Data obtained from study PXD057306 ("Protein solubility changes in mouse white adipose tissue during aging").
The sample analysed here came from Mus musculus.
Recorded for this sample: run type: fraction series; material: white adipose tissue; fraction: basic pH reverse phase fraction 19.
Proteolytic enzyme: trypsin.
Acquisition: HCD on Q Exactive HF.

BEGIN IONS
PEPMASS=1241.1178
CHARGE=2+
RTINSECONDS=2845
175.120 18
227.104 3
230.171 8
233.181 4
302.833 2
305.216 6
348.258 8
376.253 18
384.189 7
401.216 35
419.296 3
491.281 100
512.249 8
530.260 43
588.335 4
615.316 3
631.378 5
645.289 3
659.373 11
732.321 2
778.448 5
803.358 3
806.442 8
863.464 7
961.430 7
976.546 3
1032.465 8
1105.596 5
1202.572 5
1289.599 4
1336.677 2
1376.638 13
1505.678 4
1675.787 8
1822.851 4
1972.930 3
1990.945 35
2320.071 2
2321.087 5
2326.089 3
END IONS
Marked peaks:
| m/z | ion |
|---|---|
| 175.120 | y1 |
| 401.216 | y3 |
| 530.260 | y4 |
| 645.289 | y5 |
| 732.321 | y6 |
| 803.358 | y7 |
| 961.430 | y9 |
| 1032.465 | y10 |
| 1202.572 | y12 |
| 1289.599 | y13 |
| 1376.638 | y14 |
| 1505.678 | y15 |
| 1675.787 | y17 |
| 1822.851 | y18 |
| 1990.945 | y20 |
| 376.253 | b1 |
| 491.281 | b2 |
| 588.335 | b3 |
| 659.373 | b4 |
| 806.442 | b5 |
| 863.464 | b6 |
| 976.546 | b7 |
| 1105.596 | b8 |
| 1336.677 | b11 |
| 384.189 | y3-NH3 |
| 512.249 | y4-H2O |
| 1972.930 | y20-H2O |
| 348.258 | a1 |
| 631.378 | a4 |
| 778.448 | a5 |
| 227.104 | internal-EP |
| 615.316 | internal-PAFGLE |
| 305.216 | tag ion |
Leading candidate: (tmtpro)-ADPAFGLESSGIAGTASDEPER
Probability: 99%
Molecular formula: C99[13C]7H166N26[15N]2O40
Mass error: +8.8 ppm
Intensity explained: 93%
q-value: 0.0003
From protein: SWI/SNF complex subunit SMARCC2 (Smarcc2, Q6PDG5)
Order not shown by the fragments: G14-T15, P20-E21